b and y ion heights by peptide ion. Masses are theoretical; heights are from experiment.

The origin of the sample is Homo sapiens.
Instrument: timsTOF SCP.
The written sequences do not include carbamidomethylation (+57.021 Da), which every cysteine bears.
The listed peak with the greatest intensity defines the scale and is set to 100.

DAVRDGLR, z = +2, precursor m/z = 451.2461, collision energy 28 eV
{345.22, 100} = y3
{442.24, 67} = b4
{557.27, 78} = b5
{614.29, 52} = b6
{616.35, 46} = y5
{727.37, 87} = b7

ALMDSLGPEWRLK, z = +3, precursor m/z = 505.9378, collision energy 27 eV
{414.74, 100} = y6^2+
{416.30, 62} = y3
{543.31, 78} = y9^2+
{602.38, 57} = y4
{666.34, 31} = y11^2+
{688.33, 64} = b7
{828.47, 78} = y6
{885.49, 40} = y7

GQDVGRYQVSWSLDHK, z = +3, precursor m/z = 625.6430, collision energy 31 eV
{284.17, 55} = y2
{301.11, 31} = b3
{388.69, 76} = b7^2+
{393.20, 38} = y6^2+
{399.20, 64} = y3
{400.18, 38} = b4
{436.72, 80} = y7^2+
{502.25, 93} = b9^2+
{512.28, 59} = y4
{545.77, 69} = b10^2+
{550.28, 65} = y9^2+
{599.31, 52} = y5
{613.31, 30} = b6
{638.81, 47} = b11^2+
{682.32, 35} = b12^2+
{738.37, 59} = y12^2+
{738.87, 71} = b13^2+
{776.37, 24} = b7
{785.39, 45} = y6
{787.91, 67} = y13^2+
{845.42, 100} = y14^2+
{872.43, 34} = y7
{904.43, 28} = b8
{909.45, 65} = y15^2+
{971.49, 40} = y8
{1003.50, 32} = b9
{1090.53, 34} = b10

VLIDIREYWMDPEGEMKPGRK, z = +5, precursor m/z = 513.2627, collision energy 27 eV
{326.24, 21} = b3
{360.24, 36} = y3
{441.27, 38} = b4
{451.75, 60} = y8^2+
{457.29, 42} = y4
{501.78, 43} = b8^2+
{516.27, 62} = y9^2+
{564.80, 100} = y10^2+
{585.38, 16} = y5
{622.31, 50} = y11^2+
{716.42, 45} = y6
{839.50, 20} = b7
{902.49, 21} = y8
{1002.56, 24} = b8
{1031.53, 21} = y9
{1119.03, 4} = y18^2+

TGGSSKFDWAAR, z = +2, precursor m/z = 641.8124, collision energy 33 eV
{303.13, 44} = b4
{390.16, 37} = b5
{503.27, 100} = y4
{518.26, 38} = b6
{618.30, 72} = y5
{665.33, 86} = b7
{765.37, 42} = y6
{780.35, 24} = b8
{893.46, 41} = y7
{1037.47, 40} = b10
{1108.51, 48} = b11

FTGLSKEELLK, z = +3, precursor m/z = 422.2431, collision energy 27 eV
{249.12, 40} = b2
{260.20, 40} = y2
{373.28, 33} = y3
{382.20, 26} = b7^2+
{423.75, 65} = y7^2+
{480.29, 32} = y8^2+
{502.32, 40} = y4
{508.80, 68} = y9^2+
{559.33, 47} = y10^2+
{631.37, 31} = y5
{759.46, 37} = y6
{846.49, 100} = y7
{892.44, 16} = b8
{959.58, 13} = y8
{1016.60, 22} = y9

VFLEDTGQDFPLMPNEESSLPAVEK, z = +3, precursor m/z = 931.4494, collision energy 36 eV
{276.16, 24} = y2
{543.31, 67} = y5
{604.30, 100} = b5
{650.32, 83} = y12^2+
{715.85, 42} = y13^2+
{743.43, 6} = y7
{830.46, 27} = y8
{959.50, 34} = y9
{1005.45, 44} = b9
{1088.55, 13} = y10
{1152.52, 35} = b10